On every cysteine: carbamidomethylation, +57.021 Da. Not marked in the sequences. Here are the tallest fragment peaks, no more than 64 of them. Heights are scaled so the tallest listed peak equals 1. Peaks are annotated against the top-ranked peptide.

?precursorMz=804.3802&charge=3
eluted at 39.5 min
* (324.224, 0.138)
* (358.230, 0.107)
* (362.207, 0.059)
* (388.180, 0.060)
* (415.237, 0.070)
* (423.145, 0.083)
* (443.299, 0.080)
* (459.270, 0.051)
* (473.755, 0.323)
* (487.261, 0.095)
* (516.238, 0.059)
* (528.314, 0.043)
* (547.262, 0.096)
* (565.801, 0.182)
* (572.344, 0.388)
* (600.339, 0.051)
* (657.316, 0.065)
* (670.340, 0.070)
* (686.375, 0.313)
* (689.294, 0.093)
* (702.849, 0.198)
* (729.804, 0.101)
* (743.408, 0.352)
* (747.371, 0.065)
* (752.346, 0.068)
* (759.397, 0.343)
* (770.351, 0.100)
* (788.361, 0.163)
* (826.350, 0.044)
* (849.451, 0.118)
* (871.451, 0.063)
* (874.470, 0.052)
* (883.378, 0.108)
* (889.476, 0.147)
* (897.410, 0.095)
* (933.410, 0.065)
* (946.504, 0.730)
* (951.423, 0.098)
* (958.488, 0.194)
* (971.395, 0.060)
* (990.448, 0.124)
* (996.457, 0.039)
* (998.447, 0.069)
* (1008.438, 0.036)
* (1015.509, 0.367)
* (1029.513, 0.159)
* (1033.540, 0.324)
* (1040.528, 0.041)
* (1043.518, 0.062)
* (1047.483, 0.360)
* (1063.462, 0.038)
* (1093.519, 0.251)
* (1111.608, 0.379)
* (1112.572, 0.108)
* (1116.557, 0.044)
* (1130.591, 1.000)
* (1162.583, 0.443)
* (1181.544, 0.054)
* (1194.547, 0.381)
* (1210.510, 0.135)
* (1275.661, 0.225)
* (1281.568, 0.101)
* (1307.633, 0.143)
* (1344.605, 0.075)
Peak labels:
- 362.207: y3
- 388.180: b4
- 473.755: y8^2+
- 565.801: y10^2+
- 572.344: y5
- 689.294: b6
- 770.351: b7-H2O
- 788.361: b7
- 849.451: y7
- 933.410: b8-H2O
- 946.504: y8
- 951.423: b8
- 990.448: b9-H2O
- 1008.438: b9
- 1033.540: y9
- 1112.572: y10-H2O
- 1130.591: y10
- 1210.510: b11
Possible sequences:
1. TTGQWDVYGSDAPSPYNPLQSK (0.99)
Precursor mass error: +4.6 ppm; Bonds covered: 12 of 21; Observed mass: 2410.119 Da; Specificity: one end was not made by the enzyme; Stretches of unproven order: T1-Q4, W5-D6, S10-D11, Y16-N17, P18-L19, Q20-K22

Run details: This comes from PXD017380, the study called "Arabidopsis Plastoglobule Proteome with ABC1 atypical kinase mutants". The sample material stems from Arabidopsis thaliana. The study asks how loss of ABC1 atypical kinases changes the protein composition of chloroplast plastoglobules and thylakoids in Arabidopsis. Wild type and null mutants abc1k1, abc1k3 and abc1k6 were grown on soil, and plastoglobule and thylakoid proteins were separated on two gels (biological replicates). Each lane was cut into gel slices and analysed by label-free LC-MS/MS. Conditions of this sample: strain: Col-0; time: 2.5 weeks growth; medium: soil, 16 hour photoperiod. The digesting enzyme was trypsin. Spectrometer: Q Exactive.